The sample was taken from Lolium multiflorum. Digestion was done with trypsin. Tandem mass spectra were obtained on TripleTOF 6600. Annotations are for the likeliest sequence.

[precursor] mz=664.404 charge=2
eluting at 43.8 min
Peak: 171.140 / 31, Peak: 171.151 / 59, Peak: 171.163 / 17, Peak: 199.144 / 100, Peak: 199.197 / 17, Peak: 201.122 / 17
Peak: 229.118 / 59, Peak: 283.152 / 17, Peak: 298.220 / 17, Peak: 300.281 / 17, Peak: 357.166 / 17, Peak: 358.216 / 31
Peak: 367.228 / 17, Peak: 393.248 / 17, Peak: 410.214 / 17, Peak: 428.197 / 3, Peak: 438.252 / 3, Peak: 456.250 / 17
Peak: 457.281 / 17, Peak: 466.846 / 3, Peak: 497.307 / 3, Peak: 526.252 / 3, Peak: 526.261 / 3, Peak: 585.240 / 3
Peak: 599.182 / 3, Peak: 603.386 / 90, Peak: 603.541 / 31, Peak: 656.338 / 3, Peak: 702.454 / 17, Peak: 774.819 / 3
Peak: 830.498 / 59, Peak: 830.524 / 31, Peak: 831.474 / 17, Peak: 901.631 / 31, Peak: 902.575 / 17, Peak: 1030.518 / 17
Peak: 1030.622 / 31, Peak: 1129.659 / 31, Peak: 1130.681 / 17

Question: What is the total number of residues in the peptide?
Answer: 13 amino acid residues.

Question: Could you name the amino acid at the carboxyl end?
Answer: Lysine, symbol K.

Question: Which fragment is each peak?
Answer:
- 393.25: y_3
- 603.39: y_5
- 702.45: y_6
- 830.52: y_8
- 1129.66: y_11
- 199.14: b_2
- 298.22: b_3
- 171.15: a_2
- 201.12: internal-VE-28
- 229.12: internal-VE
- 358.22: internal-PIF
- 457.28: internal-VPIF

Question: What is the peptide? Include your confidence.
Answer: VVVEAGAVPIFVK
Confidence: 0.99
Other candidates: none